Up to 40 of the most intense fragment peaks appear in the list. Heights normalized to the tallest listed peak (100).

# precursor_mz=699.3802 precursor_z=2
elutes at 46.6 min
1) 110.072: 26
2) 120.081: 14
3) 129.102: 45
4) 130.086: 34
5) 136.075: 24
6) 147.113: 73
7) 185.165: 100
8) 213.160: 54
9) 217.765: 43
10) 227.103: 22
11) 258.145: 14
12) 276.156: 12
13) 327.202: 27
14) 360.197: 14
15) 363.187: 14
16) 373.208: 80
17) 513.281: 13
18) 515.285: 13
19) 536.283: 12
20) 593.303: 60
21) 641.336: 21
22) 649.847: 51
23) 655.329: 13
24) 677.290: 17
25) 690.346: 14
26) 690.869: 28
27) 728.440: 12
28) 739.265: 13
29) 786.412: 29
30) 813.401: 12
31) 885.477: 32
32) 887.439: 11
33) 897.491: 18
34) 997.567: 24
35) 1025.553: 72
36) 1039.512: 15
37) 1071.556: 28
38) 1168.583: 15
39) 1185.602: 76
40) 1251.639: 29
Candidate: VLNWVREQPEK
Assignment confidence: 99%
Modified residues: none; Theoretical neutral mass: 1396.7463 Da; Matched intensity: 77%; Protein's organism: Mus musculus; Observed mass: 1396.746 Da
Ion assignments: a2 185.17; y3 373.21; y9 1185.60; y1 147.11; b8 1025.55; y9^2+ 593.30; b2 213.16; y10^2+ 649.85; y1-18 129.10; y1-17 130.09; y7 885.48; y6 786.41; b10 1251.64; y8 1071.56; parent-17^2+ 690.87; b3 327.20; internal-PE 227.10; y10-17^2+ 641.34; b7 897.49; y9-17 1168.58; y2-18 258.15; b4 513.28; y2 276.16; y8^2+ 536.28

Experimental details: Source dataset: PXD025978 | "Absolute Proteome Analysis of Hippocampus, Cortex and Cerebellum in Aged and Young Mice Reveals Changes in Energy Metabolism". The sample analysed here came from Mus musculus. Conditions of this sample: strain: C57BL/10J; extract: SDS lysate, MED FASP LysC and trypsin digest. The digesting enzyme was trypsin. Instrument = Q Exactive HF; fragmentation = HCD.